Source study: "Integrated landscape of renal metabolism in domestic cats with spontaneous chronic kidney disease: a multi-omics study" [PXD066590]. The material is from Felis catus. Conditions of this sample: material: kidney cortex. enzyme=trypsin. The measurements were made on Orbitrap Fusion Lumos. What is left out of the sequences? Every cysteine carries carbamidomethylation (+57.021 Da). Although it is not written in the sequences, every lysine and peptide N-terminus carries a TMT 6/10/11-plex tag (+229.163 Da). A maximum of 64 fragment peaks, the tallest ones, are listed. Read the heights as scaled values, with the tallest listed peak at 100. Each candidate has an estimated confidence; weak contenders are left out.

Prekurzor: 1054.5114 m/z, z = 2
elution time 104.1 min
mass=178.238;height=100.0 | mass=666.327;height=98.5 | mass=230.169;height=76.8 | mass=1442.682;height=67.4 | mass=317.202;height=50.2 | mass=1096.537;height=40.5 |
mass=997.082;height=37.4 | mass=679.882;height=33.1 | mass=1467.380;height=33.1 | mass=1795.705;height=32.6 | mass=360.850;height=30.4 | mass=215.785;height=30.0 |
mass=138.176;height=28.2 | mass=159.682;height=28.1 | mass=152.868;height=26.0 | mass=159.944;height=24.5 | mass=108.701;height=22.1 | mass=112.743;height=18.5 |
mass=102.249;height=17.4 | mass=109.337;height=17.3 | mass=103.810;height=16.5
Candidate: SAYDSTIETMNYSQIR
Chance of being right: 0.90
Lower-ranked matches: n/a
Modified residues: only the fixed ones; Matched intensity: 40%; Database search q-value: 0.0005; Protein: ATP-citrate synthase (ACLY, A0ABI8A244); Species: Felis catus; Precursor neutral mass: 2107.008 Da; Residues whose order the peaks leave open: A2-D4, S5-E8, T9-N11, Y12-R16
Peaks accounted for: 230.169 is tag ion, 317.202 is b(1), 666.327 is b(4), 1096.537 is b(8), 1442.682 is b(11)